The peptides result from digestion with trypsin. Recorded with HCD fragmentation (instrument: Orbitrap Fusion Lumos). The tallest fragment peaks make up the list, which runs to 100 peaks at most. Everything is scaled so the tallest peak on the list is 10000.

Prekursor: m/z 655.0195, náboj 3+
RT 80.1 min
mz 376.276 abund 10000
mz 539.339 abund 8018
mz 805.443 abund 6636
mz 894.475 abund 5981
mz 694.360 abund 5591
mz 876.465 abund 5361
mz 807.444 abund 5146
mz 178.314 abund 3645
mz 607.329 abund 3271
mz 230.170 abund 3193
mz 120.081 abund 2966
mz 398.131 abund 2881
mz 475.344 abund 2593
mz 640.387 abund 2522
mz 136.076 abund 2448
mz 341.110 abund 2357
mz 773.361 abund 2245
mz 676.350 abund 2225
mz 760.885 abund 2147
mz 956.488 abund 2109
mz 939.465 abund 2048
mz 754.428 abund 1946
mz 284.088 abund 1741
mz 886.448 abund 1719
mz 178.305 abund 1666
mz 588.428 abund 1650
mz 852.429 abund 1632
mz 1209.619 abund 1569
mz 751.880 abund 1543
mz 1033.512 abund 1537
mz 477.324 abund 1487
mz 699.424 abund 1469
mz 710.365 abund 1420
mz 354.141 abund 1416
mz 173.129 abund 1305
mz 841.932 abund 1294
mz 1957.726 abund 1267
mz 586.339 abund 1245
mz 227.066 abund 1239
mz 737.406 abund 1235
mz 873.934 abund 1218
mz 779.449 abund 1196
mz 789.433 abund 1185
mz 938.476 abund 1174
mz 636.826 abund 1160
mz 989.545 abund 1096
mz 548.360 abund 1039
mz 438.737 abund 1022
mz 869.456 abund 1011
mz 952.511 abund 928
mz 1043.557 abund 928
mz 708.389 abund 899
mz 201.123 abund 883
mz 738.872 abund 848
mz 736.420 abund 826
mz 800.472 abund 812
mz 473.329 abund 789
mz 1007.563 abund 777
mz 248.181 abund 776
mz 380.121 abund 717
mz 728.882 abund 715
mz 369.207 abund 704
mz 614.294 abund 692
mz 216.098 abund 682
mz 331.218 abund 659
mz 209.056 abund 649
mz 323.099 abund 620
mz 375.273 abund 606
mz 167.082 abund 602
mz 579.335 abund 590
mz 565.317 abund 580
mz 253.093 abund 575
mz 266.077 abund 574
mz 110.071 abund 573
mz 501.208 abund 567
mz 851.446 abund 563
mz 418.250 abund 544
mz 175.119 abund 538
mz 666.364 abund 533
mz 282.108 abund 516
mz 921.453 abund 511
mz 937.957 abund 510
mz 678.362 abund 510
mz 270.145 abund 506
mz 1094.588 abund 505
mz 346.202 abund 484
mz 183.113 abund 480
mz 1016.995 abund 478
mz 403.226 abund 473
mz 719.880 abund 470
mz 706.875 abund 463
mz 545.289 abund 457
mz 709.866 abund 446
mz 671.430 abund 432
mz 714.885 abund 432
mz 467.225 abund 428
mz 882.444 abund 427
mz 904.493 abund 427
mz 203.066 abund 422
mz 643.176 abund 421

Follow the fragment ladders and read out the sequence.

The 3+ precursor at m/z 655.0195 corresponds to a neutral mass of 1962.037 Da.

y series read C-terminus first; origin at water plus a proton (19.018):
y1 376.276: +357.258 = K(+229.16)
y2 539.339: +163.063 = Y
y3 640.387: +101.048 = T
y4 754.428: +114.041 = N
y5 869.456: +115.028 = D
y6 956.488: +87.032 = S
Remaining mass between the last y ion and MH+: 1006.56 = unidentified residues

b series, reading in from the N-terminus, initial value a proton (1.007):
b1 331.218: +330.211 = T with the terminal +229.16
b3 607.329: +276.111 = a gap (could be E + F, in either order)
b4 694.360: +87.031 = S
b5 807.444: +113.084 = L/I
b6 894.475: +87.031 = S
b7 1007.563: +113.088 = L/I
b8 1094.588: +87.025 = S
b9 1209.619: +115.031 = D

Sequence with mass gaps: [+229.1629]-T[gap 276.111]SLSLSDNTYK[+229.1629]. Read L as L or I.

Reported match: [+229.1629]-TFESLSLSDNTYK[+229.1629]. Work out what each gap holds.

FE weighs 276.111, for the gap of 276.111.
Peptide mass: 1962.035 Da (calculated).

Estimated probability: 0.99
Peaks accounted for:
120.081,imm. F
136.076,imm. Y
173.129,int SL-CO
183.113,int SL-H2O
201.123,int SL
203.066,int SD
216.098,int NT
230.170,intact tag
331.218,b1
369.207,y4-NH3^2+
376.276,y1
539.339,y2
579.335,a3
607.329,b3
640.387,y3
666.364,a4
676.350,b4-H2O
694.360,b4
736.420,y4-H2O
737.406,y4-NH3
754.428,y4
779.449,a5
789.433,b5-H2O
807.444,b5
851.446,y5-H2O
852.429,y5-NH3
869.456,y5
876.465,b6-H2O
894.475,b6
938.476,y6-H2O
939.465,y6-NH3
956.488,y6
989.545,b7-H2O
1007.563,b7
1094.588,b8
1209.619,b9